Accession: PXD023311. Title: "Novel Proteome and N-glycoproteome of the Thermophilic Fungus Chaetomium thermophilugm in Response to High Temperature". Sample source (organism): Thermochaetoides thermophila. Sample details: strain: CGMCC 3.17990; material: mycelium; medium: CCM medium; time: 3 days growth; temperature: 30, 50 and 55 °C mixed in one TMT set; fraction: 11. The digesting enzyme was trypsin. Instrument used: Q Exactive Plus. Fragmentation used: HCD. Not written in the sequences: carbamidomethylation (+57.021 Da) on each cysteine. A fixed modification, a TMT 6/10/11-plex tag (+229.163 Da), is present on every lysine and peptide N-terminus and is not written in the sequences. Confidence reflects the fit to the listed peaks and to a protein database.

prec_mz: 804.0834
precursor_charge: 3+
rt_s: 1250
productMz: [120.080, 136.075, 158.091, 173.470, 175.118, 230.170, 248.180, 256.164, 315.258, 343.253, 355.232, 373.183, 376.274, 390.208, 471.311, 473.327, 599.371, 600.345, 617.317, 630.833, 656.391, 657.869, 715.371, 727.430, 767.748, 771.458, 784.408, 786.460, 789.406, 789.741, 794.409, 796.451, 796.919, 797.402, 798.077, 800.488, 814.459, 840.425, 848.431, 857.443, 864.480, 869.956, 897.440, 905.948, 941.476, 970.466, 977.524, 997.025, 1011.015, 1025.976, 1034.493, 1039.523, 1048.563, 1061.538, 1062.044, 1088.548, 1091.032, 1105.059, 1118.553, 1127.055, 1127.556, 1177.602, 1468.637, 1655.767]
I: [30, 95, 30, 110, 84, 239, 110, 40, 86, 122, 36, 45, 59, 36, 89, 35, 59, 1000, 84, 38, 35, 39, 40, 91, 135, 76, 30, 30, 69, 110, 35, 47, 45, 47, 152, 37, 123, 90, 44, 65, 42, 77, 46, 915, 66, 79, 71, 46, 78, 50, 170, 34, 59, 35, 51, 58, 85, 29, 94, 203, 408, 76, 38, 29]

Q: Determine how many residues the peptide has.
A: 20 residues.

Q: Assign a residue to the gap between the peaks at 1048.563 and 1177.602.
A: The residue matching the gap of 129.039 is glutamate (E), residue mass 129.043.

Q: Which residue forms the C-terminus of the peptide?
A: Arginine, symbol R.

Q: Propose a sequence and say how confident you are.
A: LQQGASYAEQFSRDPITGGR (prob. 99%)

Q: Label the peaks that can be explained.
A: 600.345 [y6]; 905.948 [b14++]; 230.170 [cleaved tag]; 1034.493 [y19++]; 798.077 [parent-H2O+++]; 814.459 [b6]; 343.253 [b1]; 136.075 [imm. Y]; 1118.553 [b19++]; 727.430 [b5]; 471.311 [b2]; 315.258 [a1]; 175.118 [y1]; 617.317 [y11++]; 970.466 [y18++]; 1011.015 [b16++]; 1177.602 [b9]; 977.524 [b7]; 941.476 [y9-NH3]; 1048.563 [b8]; 599.371 [b3]; 1088.548 [y10-NH3]; 1062.044 [b17++ isotope]; 1025.976 [y19-NH3++]; 796.451 [b6-H2O]; 897.440 [b14-NH3++]; 373.183 [y4-NH3]; 848.431 [b13++]; 715.371 [y7]; 390.208 [y4]; 1061.538 [b17++]; 656.391 [b4]; 120.080 [imm. F]; 786.460 [a6]; 158.091 [y1-NH3]

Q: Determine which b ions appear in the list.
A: b1, b2, b3, b4, b5, b6, b7, b8, b9, b13, b14, b16, b17 and b19.

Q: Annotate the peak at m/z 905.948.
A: Assignment for m/z 905.948: b14++, i.e. the first 14 residues (LQQGASYAEQFSRD), charge 2+.

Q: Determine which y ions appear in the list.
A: y1, y4, y6, y7, y11, y18 and y19.